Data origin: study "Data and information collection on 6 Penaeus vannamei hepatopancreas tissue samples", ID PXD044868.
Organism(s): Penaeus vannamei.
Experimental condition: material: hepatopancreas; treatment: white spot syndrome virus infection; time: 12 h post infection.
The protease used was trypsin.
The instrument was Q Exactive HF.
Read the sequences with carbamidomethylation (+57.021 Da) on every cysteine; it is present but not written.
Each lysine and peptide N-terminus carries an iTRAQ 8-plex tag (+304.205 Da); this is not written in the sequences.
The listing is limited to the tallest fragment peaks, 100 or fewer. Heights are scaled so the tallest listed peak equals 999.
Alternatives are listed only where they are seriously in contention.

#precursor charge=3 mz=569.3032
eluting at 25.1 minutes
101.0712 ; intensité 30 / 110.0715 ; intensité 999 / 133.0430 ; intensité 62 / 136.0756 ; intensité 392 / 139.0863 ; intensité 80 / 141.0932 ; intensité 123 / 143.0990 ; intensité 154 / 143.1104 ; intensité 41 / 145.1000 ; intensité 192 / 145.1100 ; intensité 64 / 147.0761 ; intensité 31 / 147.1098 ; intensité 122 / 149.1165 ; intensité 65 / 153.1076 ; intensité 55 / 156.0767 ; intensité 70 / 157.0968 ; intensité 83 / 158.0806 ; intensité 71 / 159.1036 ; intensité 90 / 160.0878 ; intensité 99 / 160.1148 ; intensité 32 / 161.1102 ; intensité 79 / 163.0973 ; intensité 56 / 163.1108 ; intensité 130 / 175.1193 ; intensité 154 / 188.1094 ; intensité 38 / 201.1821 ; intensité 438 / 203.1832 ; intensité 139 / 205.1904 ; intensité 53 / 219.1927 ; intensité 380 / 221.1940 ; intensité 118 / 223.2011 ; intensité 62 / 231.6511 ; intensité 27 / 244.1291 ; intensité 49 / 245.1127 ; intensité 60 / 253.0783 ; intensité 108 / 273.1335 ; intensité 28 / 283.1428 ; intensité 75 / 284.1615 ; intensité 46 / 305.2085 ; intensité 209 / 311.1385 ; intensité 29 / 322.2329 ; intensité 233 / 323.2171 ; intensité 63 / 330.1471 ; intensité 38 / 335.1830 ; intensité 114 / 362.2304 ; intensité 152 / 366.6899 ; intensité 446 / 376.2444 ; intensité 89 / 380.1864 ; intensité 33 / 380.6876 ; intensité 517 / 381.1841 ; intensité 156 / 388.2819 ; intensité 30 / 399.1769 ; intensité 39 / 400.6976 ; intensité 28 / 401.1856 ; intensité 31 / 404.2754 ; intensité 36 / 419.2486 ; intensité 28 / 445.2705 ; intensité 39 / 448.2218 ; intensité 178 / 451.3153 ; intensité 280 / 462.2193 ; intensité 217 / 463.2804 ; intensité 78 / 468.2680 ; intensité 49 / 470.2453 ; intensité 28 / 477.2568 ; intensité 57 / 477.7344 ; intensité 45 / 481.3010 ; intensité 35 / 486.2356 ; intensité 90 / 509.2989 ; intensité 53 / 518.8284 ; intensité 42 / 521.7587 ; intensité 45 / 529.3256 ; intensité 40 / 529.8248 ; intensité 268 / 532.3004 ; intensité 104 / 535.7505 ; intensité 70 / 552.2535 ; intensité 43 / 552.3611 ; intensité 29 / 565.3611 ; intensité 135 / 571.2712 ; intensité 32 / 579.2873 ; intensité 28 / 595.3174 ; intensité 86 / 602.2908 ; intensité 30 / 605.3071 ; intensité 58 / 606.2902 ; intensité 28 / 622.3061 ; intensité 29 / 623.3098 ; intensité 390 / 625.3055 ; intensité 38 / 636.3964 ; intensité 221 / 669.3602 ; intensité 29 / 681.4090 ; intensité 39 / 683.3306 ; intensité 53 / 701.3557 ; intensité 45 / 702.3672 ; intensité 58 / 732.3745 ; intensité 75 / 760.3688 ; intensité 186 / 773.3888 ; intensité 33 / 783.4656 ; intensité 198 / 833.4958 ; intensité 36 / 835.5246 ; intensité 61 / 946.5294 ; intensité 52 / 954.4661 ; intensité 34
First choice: GTCHYFANK
Confidence: high, 99%
Lower-ranked matches: none close
Molecular formula: C62[13C]14H116N20[15N]2O20S
Calculated mass: 1704.8867 Da
Cleavages seen: 8 of 8
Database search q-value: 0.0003
Organism: Penaeus vannamei
Order not shown by the fragments: none
Fragment annotation:
imm. H: 110.0715
imm. C(cam): 133.0430
imm. Y: 136.0756
b1+: 362.2304
b4++: 380.6876
b2-H2O+: 445.2705
y1+: 451.3153
b5++: 462.2193
b2+: 463.2804
b6++: 535.7505
y2+: 565.3611
b7++: 571.2712
a3+: 595.3174
b3-H2O+: 605.3071
y7++: 622.3061
b3+: 623.3098
y3+: 636.3964
a4+: 732.3745
b4+: 760.3688
y4+: 783.4656
y5+: 946.5294